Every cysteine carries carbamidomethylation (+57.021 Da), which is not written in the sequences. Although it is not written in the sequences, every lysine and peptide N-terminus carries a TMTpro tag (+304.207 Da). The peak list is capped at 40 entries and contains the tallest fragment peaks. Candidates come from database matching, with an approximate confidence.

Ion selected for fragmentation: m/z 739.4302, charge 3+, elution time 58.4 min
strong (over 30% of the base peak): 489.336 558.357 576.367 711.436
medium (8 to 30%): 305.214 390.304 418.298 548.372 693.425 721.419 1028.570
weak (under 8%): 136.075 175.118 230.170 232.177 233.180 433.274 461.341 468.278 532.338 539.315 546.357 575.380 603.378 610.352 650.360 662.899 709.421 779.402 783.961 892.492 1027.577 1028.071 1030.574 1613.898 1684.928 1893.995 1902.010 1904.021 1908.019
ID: QVAGTMKLELAQYR (90%)
Modifications: only the fixed ones; Error: +2.0 ppm; Cleavages seen: 8 of 13; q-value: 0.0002; Organism: Homo sapiens; Order not shown by the fragments: G4-M6, L10-Y13
Interpreted peaks:
mz,ion
136.075,imm Y
175.118,y1
305.214,cleaved tag
433.274,b1
532.338,b2
575.380,a3
603.378,b3
650.360,y5
662.899,b7++
779.402,y6
783.961,b9++
892.492,b6
1613.898,y11
1684.928,y12

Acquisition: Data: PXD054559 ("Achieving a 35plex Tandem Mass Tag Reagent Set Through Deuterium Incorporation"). Biological source: Homo sapiens. Experimental condition: material: cells. Protease used: trypsin. Fragment ions were generated by HCD.